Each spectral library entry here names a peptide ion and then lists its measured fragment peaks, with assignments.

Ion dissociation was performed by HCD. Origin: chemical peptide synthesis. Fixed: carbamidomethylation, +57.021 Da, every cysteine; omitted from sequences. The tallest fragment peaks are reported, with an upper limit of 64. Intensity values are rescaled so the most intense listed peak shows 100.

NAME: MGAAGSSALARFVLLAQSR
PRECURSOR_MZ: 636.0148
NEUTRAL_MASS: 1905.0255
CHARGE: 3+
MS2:
102.055:6%
104.053:16% = M immonium
110.071:9%
115.086:6%
120.081:31% = F immonium
129.102:27%
130.086:5%
136.076:11%
140.071:6%
147.113:7%
159.091:6%
161.073:5% = a2
169.133:6%
171.113:5%
173.127:7%
175.119:13% = y1
185.129:6% = internal AL
189.069:31% = b2
199.181:9%
200.102:5% = internal AQ
211.144:6%
215.139:10%
235.106:5%
243.134:10%
244.166:6%
260.106:39% = b3
261.158:6%
270.181:5%
331.143:7% = b4
550.304:5%
574.324:6%
581.338:6%
589.321:5%
627.319:7%
630.341:9% = prec-NH3(3+)
640.394:6%
672.908:11% = y12(2+)
676.358:12%
678.362:9%
687.415:8% = y6
704.918:6%
716.427:22% = y13(2+)
733.381:6%
759.945:18% = y14(2+)
760.439:18%
769.439:13%
779.952:7%
788.451:91% = y15(2+)
790.427:7%
812.424:6%
815.455:6% = y16-NH3(2+)
818.969:7%
819.477:7%
823.970:66% = y16(2+)
824.470:73% = y16(2+)+i
826.962:6%
859.485:32% = y17(2+)
873.475:5%
878.992:6% = y18-H2O(2+)
888.000:100% = y18(2+)
890.485:8%
1026.505:9%
1143.558:5%
1762.974:6%
END
Assignment confidence: very high, 99%

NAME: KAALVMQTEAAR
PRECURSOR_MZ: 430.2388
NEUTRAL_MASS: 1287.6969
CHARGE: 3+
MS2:
110.071:18%
115.087:11%
120.081:94%
129.066:55%
129.102:100%
130.086:17%
136.076:73%
143.082:8%
143.118:62%
147.113:21%
155.081:29%
155.118:9%
157.133:8%
158.092:14% = y1-NH3
171.113:24%
175.119:53% = y1
177.102:51%
183.150:11%
185.091:8%
185.128:8%
200.103:24%
200.138:10% = b2
205.097:12%
212.103:8%
212.139:11%
228.134:14%
229.130:9% = y2-NH3
230.150:30%
231.095:8%
244.165:12%
246.155:11% = y2
256.165:13% = internal AAL
271.176:12% = b3
283.142:16%
284.121:8%
294.148:24%
317.193:39% = y3
331.197:9%
356.270:8%
358.245:11%
370.249:8%
384.259:21% = b4
394.207:8%
413.215:9%
422.244:9% = b8(2+)
428.224:10% = y4-H2O
446.235:30% = y4
455.332:19% = a5
459.291:17%
483.329:40% = b5
496.248:9%
523.291:14%
529.233:11%
547.283:48% = y5
560.340:31%
624.338:23%
640.304:11%
657.328:9% = y6-H2O
658.315:22% = y6-NH3
675.346:13% = y6
723.403:30%
787.401:15%
788.384:9%
927.492:13%
END
Assignment confidence: very high, 99%

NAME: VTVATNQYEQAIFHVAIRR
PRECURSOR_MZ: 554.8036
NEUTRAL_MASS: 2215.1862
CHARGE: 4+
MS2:
120.081:39% = F immonium
128.107:9%
129.103:22%
136.076:48% = Y immonium
143.118:11%
173.129:46% = a2
175.118:10% = y1
191.118:10%
199.180:13%
201.123:47% = b2
207.113:18%
215.139:10%
227.175:9%
282.181:21% = b3-H2O
371.227:9% = b4
398.248:9%
437.238:9%
449.768:13% = y7(2+)
485.762:9%
506.314:16% = y8(2+)
538.629:11%
541.837:24% = y9(2+)
546.266:11%
548.958:9%
549.283:14%
550.533:20%
580.828:12%
581.316:13%
597.345:14% = y10-NH3(2+)
605.862:71% = y10(2+)
610.323:14%
615.998:12% = y15(3+)
616.329:15% = y15(3+)+i
624.841:15%
633.673:9%
634.000:14%
639.675:16% = y16(3+)
661.365:27% = y11-H2O(2+)
666.695:17%
670.381:91% = y11(2+)
673.030:20%
689.365:14%
694.392:9%
696.365:11% = b7-H2O
697.363:13% = b7-NH3
704.358:13%
705.874:10%
714.375:18% = b7
725.371:13%
749.466:10%
751.914:100% = y12(2+)
753.886:12%
776.413:11%
804.405:10%
807.431:15% = y13-NH3(2+)
815.950:26% = y13(2+)
818.397:15%
872.969:28% = y14(2+)
873.466:34% = y14(2+)+i
891.452:10%
923.487:26% = y15(2+)
923.990:40% = y15(2+)+i
959.013:23% = y16(2+)
959.512:30% = y16(2+)+i
END
Assignment confidence: very high, 99%

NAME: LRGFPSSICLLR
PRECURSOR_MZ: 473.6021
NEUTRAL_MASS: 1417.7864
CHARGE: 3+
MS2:
120.081:2% = F immonium
133.043:5% = C(cam) immonium
173.129:5% = internal SI-CO
175.119:7% = y1
201.123:2% = internal SI
223.647:2%
246.126:2% = internal IC-CO
270.144:1%
271.180:1%
272.176:5%
274.121:3% = internal IC
281.162:11% = y4(2+)
286.171:7% = b5(2+)
288.202:10% = y2
289.161:1%
306.685:3%
307.181:1%
315.689:3%
320.682:2% = b6-H2O(2+)
329.686:2% = b6(2+)
337.704:7% = y5(2+)
350.200:5%
355.192:6%
359.207:2%
364.197:8% = b7-H2O(2+)
373.203:3% = b7(2+)
397.737:10%
401.286:22% = y3
406.743:2%
411.734:1%
415.748:2%
417.229:5%
420.737:2% = b8-H2O(2+)
429.281:6%
446.290:3%
461.595:5%
467.600:3% = prec-H2O(3+)
516.289:1%
543.302:2% = y4-H2O
544.291:3% = y4-NH3
556.320:2%
561.317:100% = y4
565.328:3%
612.336:2%
612.855:2%
613.352:3%
621.868:2%
630.342:3%
640.356:7% = b6-H2O
658.367:9% = b6
674.401:18% = y5
709.381:2%
715.374:1%
717.399:5% = a7
727.388:24% = b7-H2O
736.396:2%
745.399:38% = b7
761.433:15% = y6
812.446:5%
830.483:5% = a8
840.473:2% = b8-H2O
848.465:6% = y7
858.483:9% = b8
927.505:1% = y8-H2O
END
Assignment confidence: very high, 99%